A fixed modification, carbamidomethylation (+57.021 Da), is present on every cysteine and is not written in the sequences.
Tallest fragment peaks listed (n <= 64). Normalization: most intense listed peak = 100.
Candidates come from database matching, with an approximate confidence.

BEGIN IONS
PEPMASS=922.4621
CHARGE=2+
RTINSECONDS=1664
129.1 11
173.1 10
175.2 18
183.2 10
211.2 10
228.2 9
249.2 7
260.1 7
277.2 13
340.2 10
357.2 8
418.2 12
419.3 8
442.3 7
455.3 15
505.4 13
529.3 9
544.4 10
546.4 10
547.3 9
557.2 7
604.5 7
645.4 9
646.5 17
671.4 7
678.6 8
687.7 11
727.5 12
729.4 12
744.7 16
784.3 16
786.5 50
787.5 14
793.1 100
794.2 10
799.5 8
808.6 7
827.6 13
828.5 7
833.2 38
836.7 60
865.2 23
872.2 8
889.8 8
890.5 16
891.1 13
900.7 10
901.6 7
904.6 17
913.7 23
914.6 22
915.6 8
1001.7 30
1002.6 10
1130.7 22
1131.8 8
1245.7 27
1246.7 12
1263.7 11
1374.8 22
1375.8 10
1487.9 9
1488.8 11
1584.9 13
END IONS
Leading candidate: TASPLEDESKGGQANALR
Confidence in the match: 99%
Mods: none; Error: +1.3 ppm; Explained intensity: 56%; Backbone bonds with an ion: 13 of 17; Protein: Nucleoporin autopeptidase (TGME49_259640, A0A125YI50); Protein's organism: Toxoplasma gondii; Neutral mass: 1842.910 Da
Interpreted peaks:
173.1	b(2)
175.2	y(1)
260.1	b(3)
340.2	b(4)-NH3
357.2	b(4)
442.3	a(5)
544.4	y(5)
729.4	y(7)
744.7	y(14)++
786.5	y(8)
787.5	y(8) isotope
793.1	y(15)++
836.7	y(16)++
872.2	y(17)++
913.7	p-H2O++
914.6	y(9)
915.6	y(9) isotope
1001.7	y(10)
1002.6	y(10) isotope
1130.7	y(11)
1131.8	y(11) isotope
1245.7	y(12)
1246.7	y(12) isotope
1374.8	y(13)
1375.8	y(13) isotope
1487.9	y(14)
1584.9	y(15)

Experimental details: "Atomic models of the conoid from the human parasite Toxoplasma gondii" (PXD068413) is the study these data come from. The sample was taken from Toxoplasma gondii. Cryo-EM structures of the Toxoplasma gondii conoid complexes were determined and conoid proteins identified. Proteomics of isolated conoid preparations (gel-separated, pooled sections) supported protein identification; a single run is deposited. Protease: trypsin. Instrument of acquisition: Orbitrap Eclipse. Fragment masses are of low resolution, good to about 0.5 m/z.